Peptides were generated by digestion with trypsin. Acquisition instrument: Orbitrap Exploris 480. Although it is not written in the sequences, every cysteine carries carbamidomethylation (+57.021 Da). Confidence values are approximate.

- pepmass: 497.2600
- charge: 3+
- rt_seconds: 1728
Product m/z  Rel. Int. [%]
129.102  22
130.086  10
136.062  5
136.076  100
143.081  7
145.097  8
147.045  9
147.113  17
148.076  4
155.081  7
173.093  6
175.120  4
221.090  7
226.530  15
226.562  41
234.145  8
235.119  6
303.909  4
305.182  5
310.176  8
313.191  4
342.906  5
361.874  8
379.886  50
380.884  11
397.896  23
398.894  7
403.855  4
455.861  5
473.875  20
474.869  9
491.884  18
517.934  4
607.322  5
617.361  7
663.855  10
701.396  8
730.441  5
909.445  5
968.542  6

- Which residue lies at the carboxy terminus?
  K, that is, lysine.

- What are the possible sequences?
  YGATETHLAQIASK
P(correct): 99%

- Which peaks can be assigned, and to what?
  147.11 [y1] | 234.15 [y2] | 305.18 [y3] | 617.36 [y6] | 730.44 [y7] | 968.54 [y9] | 663.86 [y13 2+] | 221.09 [b2] | 129.10 [y1-H2O] | 130.09 [y1-NH3] | 136.08 [immonium Y]

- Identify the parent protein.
  Thiolase-like protein (FOMPIDRAFT_1124121, S8E890, Fomitopsis schrenkii), residues 170 to 183.

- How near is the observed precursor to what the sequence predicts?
  The error is +0.6 ppm, given a calculated m/z of 497.2597.

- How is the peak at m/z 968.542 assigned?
  The signal at m/z 968.542 corresponds to y9, namely the last 9 residues (THLAQIASK), charge 1+.